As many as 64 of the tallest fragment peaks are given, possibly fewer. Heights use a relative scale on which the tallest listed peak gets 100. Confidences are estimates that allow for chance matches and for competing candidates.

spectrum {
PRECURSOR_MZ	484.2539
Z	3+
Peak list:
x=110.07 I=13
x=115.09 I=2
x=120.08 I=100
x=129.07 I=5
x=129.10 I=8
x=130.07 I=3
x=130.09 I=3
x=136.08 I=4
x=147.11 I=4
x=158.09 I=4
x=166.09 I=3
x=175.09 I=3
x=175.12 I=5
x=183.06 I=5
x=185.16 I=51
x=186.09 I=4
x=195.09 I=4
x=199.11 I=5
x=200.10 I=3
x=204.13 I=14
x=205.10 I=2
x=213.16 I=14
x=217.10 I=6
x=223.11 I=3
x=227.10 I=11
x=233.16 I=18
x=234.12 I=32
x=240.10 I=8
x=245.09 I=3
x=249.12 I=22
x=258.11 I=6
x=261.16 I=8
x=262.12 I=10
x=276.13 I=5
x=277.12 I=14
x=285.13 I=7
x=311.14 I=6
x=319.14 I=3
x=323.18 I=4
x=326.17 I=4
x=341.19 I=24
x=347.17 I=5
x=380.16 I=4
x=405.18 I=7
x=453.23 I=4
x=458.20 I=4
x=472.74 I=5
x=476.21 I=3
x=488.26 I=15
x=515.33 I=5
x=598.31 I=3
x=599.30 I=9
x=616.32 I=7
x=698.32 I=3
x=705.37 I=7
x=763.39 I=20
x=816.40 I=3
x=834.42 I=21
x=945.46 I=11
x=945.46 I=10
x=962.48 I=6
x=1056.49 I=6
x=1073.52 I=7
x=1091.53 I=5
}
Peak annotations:
147.11 → y1
204.13 → y2
341.19 → y3
488.26 → y4
616.32 → y5
763.39 → y6
834.42 → y7
962.48 → y8
1091.53 → y9
213.16 → b2
129.10 → y1-H2O
130.09 → y1-NH3
323.18 → y3-H2O
599.30 → y5-NH3
945.46 → y8-NH3
1073.52 → y9-H2O
185.16 → a2
195.09 → int. HG
200.10 → int. QA
233.16 → int. LF-CO
240.10 → int. EQ-H2O
249.12 → int. FE-CO
258.11 → int. EQ
261.16 → int. LF
276.13 → int. FQ
277.12 → int. FE
285.13 → int. FH
347.17 → int. QAF
405.18 → int. FEQ
476.21 → int. FEQA
110.07 → Imm-H
120.08 → Imm-F
Best match: VLFEQAFQFHGK
Estimated probability: 0.99
Runners-up: none in contention
Calculated monoisotopic mass: 1449.7405 Da
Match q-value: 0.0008
Stretches of unproven order: V1-L2

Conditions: Species listed for the study: Spodoptera frugiperda and Trichoplusia ni. Sample conditions: strain: Sf21; material: cells; extract: tryptic peptides, high pH reversed-phase prefractionated; method: MaxQuant Andromeda peak list, HCD FTMS. Protein digestion was performed with trypsin. Peaks come from MaxQuant's processed lists, in which most multiply charged fragments are given as 1+.